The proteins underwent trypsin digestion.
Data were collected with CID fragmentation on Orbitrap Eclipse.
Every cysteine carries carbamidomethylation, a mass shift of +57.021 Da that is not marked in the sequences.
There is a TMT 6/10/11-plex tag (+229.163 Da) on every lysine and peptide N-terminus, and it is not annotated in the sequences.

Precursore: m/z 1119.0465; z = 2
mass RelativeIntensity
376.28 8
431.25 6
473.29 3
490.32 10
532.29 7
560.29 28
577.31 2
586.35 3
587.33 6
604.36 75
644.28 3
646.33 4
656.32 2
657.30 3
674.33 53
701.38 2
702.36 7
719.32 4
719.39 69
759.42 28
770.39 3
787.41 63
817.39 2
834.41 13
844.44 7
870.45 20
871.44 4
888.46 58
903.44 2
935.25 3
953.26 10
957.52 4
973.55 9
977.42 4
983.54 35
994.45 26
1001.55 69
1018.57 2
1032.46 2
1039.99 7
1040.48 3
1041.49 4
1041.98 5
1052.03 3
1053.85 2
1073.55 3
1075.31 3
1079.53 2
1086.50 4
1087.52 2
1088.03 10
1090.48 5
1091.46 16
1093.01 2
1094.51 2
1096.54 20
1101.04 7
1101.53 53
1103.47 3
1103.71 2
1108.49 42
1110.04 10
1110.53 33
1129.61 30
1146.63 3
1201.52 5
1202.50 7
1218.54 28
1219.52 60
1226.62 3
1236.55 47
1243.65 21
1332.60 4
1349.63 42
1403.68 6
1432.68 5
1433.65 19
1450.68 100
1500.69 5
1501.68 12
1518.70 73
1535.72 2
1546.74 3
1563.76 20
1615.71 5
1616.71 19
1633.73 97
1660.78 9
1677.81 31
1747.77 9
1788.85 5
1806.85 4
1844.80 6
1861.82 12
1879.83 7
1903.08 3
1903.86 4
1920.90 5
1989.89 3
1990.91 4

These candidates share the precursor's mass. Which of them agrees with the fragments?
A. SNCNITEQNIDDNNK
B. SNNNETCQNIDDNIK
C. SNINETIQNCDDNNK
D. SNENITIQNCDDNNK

SNENITIQNCDDNNK, choice D. Looking at matched b and y ions, we get 13 for A, 5 for B, 23 for C and 27 for D.

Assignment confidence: confident
Interpreted peaks:
y_1+	376.28
y_2+	490.32
y_3+	604.36
y_4+	719.39
y_5+	834.41
y_6+	994.45
y_7+	1108.49
y_8+	1236.55
y_9+	1349.63
y_10+	1450.68
y_11+	1563.76
y_12+	1677.81
y_13+	1806.85
y_14+	1920.90
b_2+	431.25
b_3+	560.29
b_4+	674.33
b_5+	787.41
b_6+	888.46
b_7+	1001.55
b_8+	1129.61
b_9+	1243.65
b_10+	1403.68
b_11+	1518.70
b_12+	1633.73
b_13+	1747.77
b_14+	1861.82
y_2-NH3+	473.29
y_3-H2O+	586.35
y_3-NH3+	587.33
y_4-H2O+	701.38
y_4-NH3+	702.36
y_5-NH3+	817.39
y_6-NH3+	977.42
y_7-H2O+	1090.48
y_7-NH3+	1091.46
y_8-H2O+	1218.54
y_8-NH3+	1219.52
y_9-NH3+	1332.60
y_10-H2O+	1432.68
y_10-NH3+	1433.65
y_11-NH3+	1546.74
y_12-NH3+	1660.78
y_13-H2O+	1788.85
y_14-NH3+	1903.86
b_4-H2O+	656.32
b_4-NH3+	657.30
b_5-NH3+	770.39
b_6-H2O+	870.45
b_6-NH3+	871.44
b_7-H2O+	983.54
b_9-NH3+	1226.62
b_11-H2O+	1500.69
b_11-NH3+	1501.68
b_12-H2O+	1615.71
b_12-NH3+	1616.71
b_14-NH3+	1844.80
a_3+	532.29
a_4+	646.33
a_5+	759.42
a_7+	973.55
precursor-H2O++	1110.04
precursor-NH3++	1110.53